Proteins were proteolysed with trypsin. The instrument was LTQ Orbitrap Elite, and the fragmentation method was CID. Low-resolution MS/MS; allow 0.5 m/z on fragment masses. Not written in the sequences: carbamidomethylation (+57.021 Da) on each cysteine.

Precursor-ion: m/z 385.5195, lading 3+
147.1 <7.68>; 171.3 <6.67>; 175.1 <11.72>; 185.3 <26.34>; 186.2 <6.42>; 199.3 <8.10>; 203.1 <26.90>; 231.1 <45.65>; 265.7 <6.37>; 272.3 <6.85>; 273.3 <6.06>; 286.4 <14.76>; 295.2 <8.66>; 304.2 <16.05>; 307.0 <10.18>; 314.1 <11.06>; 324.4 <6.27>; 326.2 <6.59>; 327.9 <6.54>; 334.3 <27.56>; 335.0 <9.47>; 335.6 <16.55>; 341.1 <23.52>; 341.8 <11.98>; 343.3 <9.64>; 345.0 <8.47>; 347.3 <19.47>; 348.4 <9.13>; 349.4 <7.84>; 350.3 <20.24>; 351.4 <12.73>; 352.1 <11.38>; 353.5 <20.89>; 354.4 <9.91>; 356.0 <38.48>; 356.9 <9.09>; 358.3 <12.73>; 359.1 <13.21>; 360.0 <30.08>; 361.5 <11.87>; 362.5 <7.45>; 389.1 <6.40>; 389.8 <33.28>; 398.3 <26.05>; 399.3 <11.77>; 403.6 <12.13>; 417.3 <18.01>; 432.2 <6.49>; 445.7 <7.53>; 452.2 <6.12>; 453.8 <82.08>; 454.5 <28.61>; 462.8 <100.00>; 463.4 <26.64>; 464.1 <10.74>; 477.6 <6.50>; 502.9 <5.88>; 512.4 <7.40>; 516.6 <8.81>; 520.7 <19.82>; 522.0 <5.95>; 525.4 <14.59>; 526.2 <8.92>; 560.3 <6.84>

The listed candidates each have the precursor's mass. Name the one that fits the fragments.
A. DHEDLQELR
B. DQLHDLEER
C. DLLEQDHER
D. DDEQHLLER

Option: D; peptide: DDEQHLLER.

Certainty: 99%
Matched peaks: y7++ = 462.8, b2+ = 231.1, b3+ = 360.0, y5++ = 334.3, a2+ = 203.1, y6++ = 398.3, y3+ = 417.3, y2+ = 304.2, y1+ = 175.1, y4++ = 265.7